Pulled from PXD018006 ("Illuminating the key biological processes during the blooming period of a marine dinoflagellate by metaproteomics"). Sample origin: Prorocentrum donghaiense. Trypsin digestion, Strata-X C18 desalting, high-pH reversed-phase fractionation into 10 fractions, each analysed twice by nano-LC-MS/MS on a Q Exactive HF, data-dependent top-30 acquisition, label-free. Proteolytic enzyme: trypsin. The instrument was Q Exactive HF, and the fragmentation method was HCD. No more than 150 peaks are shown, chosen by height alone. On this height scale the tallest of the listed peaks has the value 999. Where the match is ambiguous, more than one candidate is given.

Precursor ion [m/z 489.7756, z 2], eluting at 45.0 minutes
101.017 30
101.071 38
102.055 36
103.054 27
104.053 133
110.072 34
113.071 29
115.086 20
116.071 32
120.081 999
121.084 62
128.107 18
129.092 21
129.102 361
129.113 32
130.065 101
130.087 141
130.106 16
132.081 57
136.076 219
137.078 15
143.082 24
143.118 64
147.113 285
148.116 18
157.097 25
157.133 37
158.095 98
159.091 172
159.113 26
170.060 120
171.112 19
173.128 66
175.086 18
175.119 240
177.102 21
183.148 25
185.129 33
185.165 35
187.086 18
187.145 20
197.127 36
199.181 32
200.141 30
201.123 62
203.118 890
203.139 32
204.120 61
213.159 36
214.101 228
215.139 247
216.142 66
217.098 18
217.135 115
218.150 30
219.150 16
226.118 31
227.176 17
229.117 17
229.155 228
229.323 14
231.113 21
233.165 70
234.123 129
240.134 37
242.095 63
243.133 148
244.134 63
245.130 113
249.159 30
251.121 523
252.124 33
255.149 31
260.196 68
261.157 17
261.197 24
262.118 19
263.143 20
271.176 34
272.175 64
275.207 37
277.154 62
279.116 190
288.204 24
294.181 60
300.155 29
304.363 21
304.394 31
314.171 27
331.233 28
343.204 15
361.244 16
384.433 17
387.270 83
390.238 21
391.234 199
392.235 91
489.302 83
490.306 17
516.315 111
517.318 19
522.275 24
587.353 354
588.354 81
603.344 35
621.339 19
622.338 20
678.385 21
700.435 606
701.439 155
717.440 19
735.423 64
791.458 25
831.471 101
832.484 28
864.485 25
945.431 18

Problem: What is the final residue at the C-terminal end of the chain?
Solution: Arginine, written R.

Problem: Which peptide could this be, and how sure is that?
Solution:
  FMLAEVLR 99%

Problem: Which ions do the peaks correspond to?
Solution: 102.055 [Imm-E], 104.053 [Imm-M], 120.081 [Imm-F], 121.084 [Imm-F isotope], 129.113 [Imm-R], 158.095 [y1-17], 175.119 [y1], 251.121 [a2], 252.124 [a2 isotope], 271.176 [y2-17], 279.116 [b2], 288.204 [y2], 294.181 [y5^2], 300.155 [internal AEV], 314.171 [internal LAE], 387.270 [y3], 516.315 [y4], 517.318 [y4 isotope], 587.353 [y5], 588.354 [y5 isotope], 700.435 [y6], 701.439 [y6 isotope], 831.471 [y7]

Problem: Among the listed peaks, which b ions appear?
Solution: b2.

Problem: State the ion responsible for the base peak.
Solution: m/z 120.081 is assigned as Imm-F, that is, the immonium ion of phenylalanine.

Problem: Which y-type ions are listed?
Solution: y1, y2, y3, y4, y5, y6 and y7.

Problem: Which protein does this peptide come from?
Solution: Methyltransferase type 11 domain-containing protein (PCOR1329_LOCUS63368, A0ABN9W282, Prorocentrum cordatum), residues 377 to 384.